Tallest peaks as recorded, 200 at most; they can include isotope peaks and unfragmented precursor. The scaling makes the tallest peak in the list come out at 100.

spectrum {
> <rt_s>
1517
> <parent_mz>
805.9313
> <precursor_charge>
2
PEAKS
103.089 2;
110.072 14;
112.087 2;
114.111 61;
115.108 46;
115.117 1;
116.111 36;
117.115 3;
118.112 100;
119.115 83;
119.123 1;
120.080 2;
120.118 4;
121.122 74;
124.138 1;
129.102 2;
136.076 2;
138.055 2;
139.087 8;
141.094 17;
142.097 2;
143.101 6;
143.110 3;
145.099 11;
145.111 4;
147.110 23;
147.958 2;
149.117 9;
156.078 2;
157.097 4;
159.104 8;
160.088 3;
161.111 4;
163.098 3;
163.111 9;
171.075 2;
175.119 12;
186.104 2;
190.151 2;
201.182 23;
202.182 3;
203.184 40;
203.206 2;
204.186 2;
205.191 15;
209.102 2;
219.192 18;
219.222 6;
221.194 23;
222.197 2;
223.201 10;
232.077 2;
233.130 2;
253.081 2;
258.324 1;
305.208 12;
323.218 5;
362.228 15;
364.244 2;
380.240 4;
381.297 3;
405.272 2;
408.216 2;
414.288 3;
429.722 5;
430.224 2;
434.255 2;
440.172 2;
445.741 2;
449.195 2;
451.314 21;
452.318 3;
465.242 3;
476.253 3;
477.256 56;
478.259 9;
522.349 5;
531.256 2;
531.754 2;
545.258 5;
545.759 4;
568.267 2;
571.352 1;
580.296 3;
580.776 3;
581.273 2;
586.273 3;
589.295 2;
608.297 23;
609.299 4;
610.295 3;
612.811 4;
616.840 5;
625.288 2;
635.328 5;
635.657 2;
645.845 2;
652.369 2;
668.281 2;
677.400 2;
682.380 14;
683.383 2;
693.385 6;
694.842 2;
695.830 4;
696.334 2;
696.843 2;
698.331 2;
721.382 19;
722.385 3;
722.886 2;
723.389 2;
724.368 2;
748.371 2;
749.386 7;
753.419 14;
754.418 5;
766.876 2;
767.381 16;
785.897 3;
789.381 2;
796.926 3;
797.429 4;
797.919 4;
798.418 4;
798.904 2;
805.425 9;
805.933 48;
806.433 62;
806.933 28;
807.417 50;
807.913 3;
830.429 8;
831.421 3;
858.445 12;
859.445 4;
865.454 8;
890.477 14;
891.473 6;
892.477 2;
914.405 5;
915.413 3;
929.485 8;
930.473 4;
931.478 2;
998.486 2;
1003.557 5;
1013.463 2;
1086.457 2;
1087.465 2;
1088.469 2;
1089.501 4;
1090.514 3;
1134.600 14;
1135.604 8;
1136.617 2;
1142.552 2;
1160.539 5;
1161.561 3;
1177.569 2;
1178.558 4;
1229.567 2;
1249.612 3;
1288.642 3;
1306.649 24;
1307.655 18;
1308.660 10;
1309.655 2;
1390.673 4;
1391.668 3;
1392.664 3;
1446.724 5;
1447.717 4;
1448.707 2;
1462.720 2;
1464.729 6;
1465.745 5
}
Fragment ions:
- 110.072: H immonium
- 114.111: reporter ion
- 115.108: reporter ion
- 115.117: reporter ion
- 116.111: reporter ion
- 117.115: reporter ion
- 118.112: reporter ion
- 119.115: reporter ion
- 120.118: reporter ion
- 121.122: reporter ion
- 305.208: whole tag
- 362.228: b1
- 429.722: b5++
- 430.224: b5++ iso1
- 445.741: y5++
- 451.314: y1
- 452.318: y1 iso1
- 465.242: b6++
- 477.256: b2
- 478.259: b2 iso1
- 522.349: y2
- 545.258: b7++
- 545.759: b7++ iso1
- 580.296: a3
- 580.776: b8++
- 581.273: b8++ iso1
- 608.297: b3
- 609.299: b3 iso1
- 682.380: y3
- 683.383: y3 iso1
- 693.385: a4
- 721.382: b4
- 722.385: b4 iso1
- 723.389: b4 iso2
- 753.419: y4
- 754.418: y4 iso1
- 796.926: prec-H2O++
- 797.429: prec-H2O++ iso1
- 805.933: prec++
- 806.433: prec++ iso1
- 806.933: prec++ iso2
- 858.445: b5
- 859.445: b5 iso1
- 890.477: y5
- 891.473: y5 iso1
- 892.477: y5 iso2
- 929.485: b6
- 1003.557: y6
- 1089.501: b7
- 1090.514: b7 iso1
- 1134.600: y7
- 1135.604: y7 iso1
- 1136.617: y7 iso2
- 1160.539: b8
- 1249.612: y8
Sequence: [iTRAQ8plex]-GN[Deamidated]MIHAC[Carbamidomethyl]AK[iTRAQ8plex]
Confidence: 0.99
Next best: none
Modified residues: an iTRAQ 8-plex tag on the N-terminus, deamidation on N2, carbamidomethylation on C7 and an iTRAQ 8-plex tag on K9
Formula: C54[13C]14H115N19[15N]2O19S2
Calculated mass: 1609.8530 Da
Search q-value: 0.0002
Neutral mass: 1609.848 Da

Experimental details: The sample under study is from Penaeus vannamei. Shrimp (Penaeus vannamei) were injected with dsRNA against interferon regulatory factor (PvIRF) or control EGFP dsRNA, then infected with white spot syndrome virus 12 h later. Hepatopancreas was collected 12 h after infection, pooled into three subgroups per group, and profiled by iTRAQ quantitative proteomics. Sample details: material: hepatopancreas; treatment: white spot syndrome virus infection; time: 12 h post infection. Digestion: trypsin. Source instrument: Q Exactive HF.